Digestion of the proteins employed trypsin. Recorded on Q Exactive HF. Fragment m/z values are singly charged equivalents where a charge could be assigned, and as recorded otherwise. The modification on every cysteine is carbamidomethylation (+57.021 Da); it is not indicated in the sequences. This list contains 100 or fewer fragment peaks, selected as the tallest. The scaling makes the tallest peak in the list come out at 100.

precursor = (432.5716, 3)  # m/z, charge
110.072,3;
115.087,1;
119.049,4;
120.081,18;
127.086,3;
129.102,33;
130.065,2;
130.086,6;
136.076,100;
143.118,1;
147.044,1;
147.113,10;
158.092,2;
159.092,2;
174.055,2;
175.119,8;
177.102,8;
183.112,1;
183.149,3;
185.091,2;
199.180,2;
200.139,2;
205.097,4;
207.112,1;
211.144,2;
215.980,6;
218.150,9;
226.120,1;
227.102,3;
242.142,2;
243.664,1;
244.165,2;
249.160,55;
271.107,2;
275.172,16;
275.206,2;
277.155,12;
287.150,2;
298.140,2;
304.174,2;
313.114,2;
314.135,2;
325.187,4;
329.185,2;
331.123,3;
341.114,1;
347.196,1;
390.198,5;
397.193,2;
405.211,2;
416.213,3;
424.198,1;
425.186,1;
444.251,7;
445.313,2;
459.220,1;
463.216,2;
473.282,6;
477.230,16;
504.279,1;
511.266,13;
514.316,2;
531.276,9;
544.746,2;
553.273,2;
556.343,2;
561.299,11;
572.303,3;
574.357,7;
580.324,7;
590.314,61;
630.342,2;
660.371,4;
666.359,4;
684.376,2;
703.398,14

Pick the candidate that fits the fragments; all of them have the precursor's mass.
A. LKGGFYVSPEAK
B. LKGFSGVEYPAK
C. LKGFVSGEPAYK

Answer: A, LKGGFYVSPEAK. Counting the matched b and y ions gives 7 for A, 2 for B and 1 for C.

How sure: confident, 99%
Ions assigned:
y1: 147.113
y2: 218.150
y3: 347.196
y4: 444.251
y5: 531.276
y6: 630.342
b6: 666.359
y1-H2O: 129.102
y1-NH3: 130.086
y2-H2O: 200.139
y3-H2O: 329.185
internal PEA: 298.140
internal SPE: 314.135
F immonium: 120.081
Y immonium: 136.076